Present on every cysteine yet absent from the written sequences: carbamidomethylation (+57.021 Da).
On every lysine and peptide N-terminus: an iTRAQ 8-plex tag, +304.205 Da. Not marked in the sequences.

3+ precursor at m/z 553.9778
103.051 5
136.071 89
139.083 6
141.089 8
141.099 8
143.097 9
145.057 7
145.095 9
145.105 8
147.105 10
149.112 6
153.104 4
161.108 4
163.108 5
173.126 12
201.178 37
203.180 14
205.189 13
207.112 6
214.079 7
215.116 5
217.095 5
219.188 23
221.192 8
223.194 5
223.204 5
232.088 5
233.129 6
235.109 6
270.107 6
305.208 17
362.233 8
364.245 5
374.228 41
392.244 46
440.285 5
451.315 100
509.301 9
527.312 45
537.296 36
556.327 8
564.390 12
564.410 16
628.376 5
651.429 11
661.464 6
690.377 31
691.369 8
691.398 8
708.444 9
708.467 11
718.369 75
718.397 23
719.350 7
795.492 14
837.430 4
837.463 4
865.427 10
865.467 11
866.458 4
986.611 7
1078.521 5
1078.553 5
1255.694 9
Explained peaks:
207.112 → int. FS-CO
217.095 → int. FS-H2O
235.109 → int. FS
364.245 → a1
392.244 → b1
451.315 → y1
527.312 → a2
537.296 → b2-H2O
564.410 → y2
651.429 → y3
690.377 → a3
708.467 → y4
718.369 → b3
795.492 → y5
865.427 → b4
1078.521 → b7-H2O
Top hit: SYYFSGSLK [secure, 99%]
Mods: only the fixed ones
Monoisotopic mass: 1658.9129 Da
Precursor error: -0.8 ppm
Share of listed intensity explained: 44%
Stretches of unproven order: none

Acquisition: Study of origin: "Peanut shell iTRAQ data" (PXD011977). The sample comes from Arachis hypogaea. Conditions of this sample: run type: fraction series; material: shell; extract: high-pH reversed-phase peptide fraction; itraq channels: mixed treatment conditions. Digestion: trypsin. Spectrometer: TripleTOF 5600.